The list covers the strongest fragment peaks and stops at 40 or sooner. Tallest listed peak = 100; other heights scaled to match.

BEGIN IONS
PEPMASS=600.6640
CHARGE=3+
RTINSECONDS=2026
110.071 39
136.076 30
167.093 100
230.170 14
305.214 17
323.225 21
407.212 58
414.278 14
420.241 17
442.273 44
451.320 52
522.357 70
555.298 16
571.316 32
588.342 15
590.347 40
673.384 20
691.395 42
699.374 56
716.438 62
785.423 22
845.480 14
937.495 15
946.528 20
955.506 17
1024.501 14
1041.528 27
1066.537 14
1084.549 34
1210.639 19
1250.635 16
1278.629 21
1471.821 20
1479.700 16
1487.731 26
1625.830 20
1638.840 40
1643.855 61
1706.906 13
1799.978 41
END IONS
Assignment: (+304.21)-DAVTYTEH(+57.02)AK(+304.21)
Estimated probability: 0.90
Mods: a TMTpro tag on the N-terminus, carbamidomethylation on H8 and a TMTpro tag on K10 | Calculated mass: 1798.9711 Da | Intensity explained: 50% | Stretches of unproven order: A2-V3
Fragment assignments:
110.071	immonium H
136.076	immonium Y
305.214	intact tag
420.241	b1
451.320	y1
522.357	y2
555.298	y6²⁺
590.347	b3
673.384	b4-H2O
691.395	b4
716.438	y3
845.480	y4
937.495	b6-H2O
946.528	y5
955.506	b6
1066.537	b7-H2O
1084.549	b7
1210.639	y7
1250.635	a8
1278.629	b8
1799.978	prec

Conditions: Taxon: Rattus norvegicus. Recorded for this sample: material: hippocampus; time: aged (70 weeks old at start); tmt mix: ethanol gavage and water gavage rats; fraction: 19. Digestion was done with trypsin. Mass spectrometer used: Q Exactive HF.